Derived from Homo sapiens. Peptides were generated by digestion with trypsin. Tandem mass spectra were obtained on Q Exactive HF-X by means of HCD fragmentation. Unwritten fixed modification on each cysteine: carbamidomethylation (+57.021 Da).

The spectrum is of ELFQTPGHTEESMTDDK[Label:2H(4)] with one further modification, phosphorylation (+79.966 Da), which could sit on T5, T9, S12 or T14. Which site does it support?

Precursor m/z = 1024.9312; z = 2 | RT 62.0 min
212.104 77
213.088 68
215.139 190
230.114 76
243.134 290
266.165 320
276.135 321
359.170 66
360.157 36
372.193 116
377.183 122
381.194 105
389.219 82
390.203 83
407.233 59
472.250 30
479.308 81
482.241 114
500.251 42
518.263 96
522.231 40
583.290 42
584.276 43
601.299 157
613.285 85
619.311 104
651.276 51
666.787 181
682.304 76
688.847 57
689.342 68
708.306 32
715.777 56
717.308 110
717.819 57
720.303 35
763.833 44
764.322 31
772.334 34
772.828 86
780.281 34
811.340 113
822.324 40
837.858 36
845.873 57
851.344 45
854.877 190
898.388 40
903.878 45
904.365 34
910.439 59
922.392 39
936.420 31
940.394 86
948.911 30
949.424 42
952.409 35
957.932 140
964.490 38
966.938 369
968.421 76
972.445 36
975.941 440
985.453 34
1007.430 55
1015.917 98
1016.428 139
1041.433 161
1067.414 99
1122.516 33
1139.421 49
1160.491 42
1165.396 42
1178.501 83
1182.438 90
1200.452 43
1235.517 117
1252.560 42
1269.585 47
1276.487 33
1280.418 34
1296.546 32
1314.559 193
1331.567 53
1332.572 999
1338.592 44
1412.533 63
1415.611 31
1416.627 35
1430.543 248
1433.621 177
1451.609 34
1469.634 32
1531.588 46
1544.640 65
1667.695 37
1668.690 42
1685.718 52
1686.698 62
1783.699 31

The site is S12: ELFQTPGHTEES[Phospho]MTDDK[Label:2H(4)]. Localization to S12 is in line with y4 at 482.241 and y5 at 613.285; localization to T14 is not. ion(s): y6 at 780.281 and b11 at 1269.585 | fits: S12 | does not fit: T9. What is seen for b5 at 619.311, b8 at 910.439 and y12 at 1430.543 fits S12 and does not fit T5.

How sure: 0.99
Peak identities: 212.104 int QT-18 | 215.139 a2 | 230.114 int QT | 243.134 b2 | 266.165 y2 | 276.135 int FQ | 359.170 int FQT-18 | 372.193 b3-18 | 377.183 int FQT | 381.194 y3 | 389.219 int LFQ | 390.203 b3 | 482.241 y4 | 500.251 b4-18 | 518.263 b4 | 522.231 int PGHTE | 601.299 b5-18 | 613.285 y5 | 619.311 b5 | 651.276 int PGHTEE | 666.787 y12-98^2+ | 682.304 y6-98 | 715.777 y12^2+ | 717.308 y13-98^2+ | 780.281 y6 | 811.340 y7-98 | 854.877 y15-98^2+ | 903.878 y15^2+ | 910.439 b8 | 940.394 y8-98 | 975.941 parent-98^2+ | 1015.917 parent-18^2+ | 1016.428 parent-17^2+ | 1041.433 y9-98 | 1122.516 b10-18 | 1139.421 y9 | 1178.501 y10-98 | 1235.517 y11-98 | 1252.560 b11-17 | 1269.585 b11 | 1276.487 y10 | 1332.572 y12-98 | 1338.592 b12-98 | 1412.533 y12-18 | 1430.543 y12 | 1433.621 y13-98 | 1469.634 b13-98 | 1531.588 y13 | 1668.690 b14 | 1685.718 b15-98 | 1783.699 b15